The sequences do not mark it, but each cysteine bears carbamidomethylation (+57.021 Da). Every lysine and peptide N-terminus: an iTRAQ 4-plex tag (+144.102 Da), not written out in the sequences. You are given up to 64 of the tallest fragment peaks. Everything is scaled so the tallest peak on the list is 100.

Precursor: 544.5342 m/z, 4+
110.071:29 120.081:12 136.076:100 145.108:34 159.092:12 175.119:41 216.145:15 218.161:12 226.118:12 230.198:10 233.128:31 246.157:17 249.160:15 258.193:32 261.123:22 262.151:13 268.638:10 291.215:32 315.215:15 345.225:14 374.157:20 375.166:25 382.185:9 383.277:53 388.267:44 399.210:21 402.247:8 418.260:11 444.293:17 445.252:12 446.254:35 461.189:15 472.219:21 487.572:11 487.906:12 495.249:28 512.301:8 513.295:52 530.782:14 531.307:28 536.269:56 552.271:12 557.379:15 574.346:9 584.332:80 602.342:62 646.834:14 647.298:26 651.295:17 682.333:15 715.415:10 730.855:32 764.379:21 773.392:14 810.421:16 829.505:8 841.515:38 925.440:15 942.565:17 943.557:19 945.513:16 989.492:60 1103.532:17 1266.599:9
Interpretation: LWSAIPPYNPQLDHHSR 0.99
PTMs: only the fixed ones; Formula: C97[13C]3H147N28[15N]O26; Calculated mass: 2174.1143 Da; Error: -3.0 ppm; Matched intensity: 62%; Cleavages seen: 14 of 16; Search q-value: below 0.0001; Taxon: Mus musculus; Measured neutral mass: 2174.108 Da
Fragment annotation: {"110.071": "imm H", "136.076": "imm Y", "145.108": "cleaved tag", "159.092": "imm W", "175.119": "y1", "226.118": "PQ internal", "230.198": "a1", "233.128": "PY-CO internal", "258.193": "b1", "261.123": "PY internal", "262.151": "y2", "268.638": "y4²⁺", "375.166": "PYN internal", "382.185": "y3-NH3", "399.210": "y3", "472.219": "PPYN internal", "487.572": "y12³⁺", "487.906": "y12³⁺+i", "495.249": "y8²⁺", "513.295": "b3-H2O", "531.307": "b3", "536.269": "y4", "552.271": "y9²⁺", "574.346": "a4", "584.332": "b4-H2O", "602.342": "b4", "651.295": "y5", "682.333": "y11²⁺", "730.855": "y12²⁺", "764.379": "y6", "989.492": "y8", "1103.532": "y9", "1266.599": "y10"}

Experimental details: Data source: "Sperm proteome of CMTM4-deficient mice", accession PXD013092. This one is from Mus musculus. Conditions of this sample: material: sperm; itraq mix: Cmtm4 knockout and wild type. Protease used: trypsin. Acquired on Q Exactive.